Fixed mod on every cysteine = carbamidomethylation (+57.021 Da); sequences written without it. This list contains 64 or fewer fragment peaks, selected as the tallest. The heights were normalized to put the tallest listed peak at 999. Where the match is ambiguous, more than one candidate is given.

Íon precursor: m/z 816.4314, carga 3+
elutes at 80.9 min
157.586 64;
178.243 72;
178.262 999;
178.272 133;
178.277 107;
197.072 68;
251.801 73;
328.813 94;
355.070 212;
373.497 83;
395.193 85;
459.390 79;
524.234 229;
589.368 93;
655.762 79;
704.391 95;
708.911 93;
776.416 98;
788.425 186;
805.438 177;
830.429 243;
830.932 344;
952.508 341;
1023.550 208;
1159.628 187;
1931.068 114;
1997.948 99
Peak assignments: y5 589.368; y6 +D 704.391; y7 +T 805.438; y8 +F 952.508; y9 +A 1023.550; y15^2+ 830.429; b8 788.425; PPAE internal 395.193; PPAEE internal 524.234; y15^2+ 13C 830.932
Peptide matches:
* FVATQAAVPPAEELAFTDSLITR (90%)
Modified residues: none | Molecular formula: C111H175N27O35 | Calculated mass: 2446.2744 Da | Precursor mass error: -0.8 ppm | Explained intensity: 43% | Protein: Geranylgeranyl transferase type-2 subunit alpha (RABGGTA, A0A096NXB1) | Location: 151-173 | Observed mass: 2446.272 Da | Residues the ladder does not order: F1-V8, P9-L14, S19-R23

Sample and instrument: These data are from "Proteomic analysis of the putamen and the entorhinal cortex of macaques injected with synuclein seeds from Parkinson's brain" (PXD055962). Experimental condition: organism: Papio (baboon). Proteins were proteolysed with trypsin. Mass spectrometer: Orbitrap Fusion Lumos. Fragmentation method: HCD.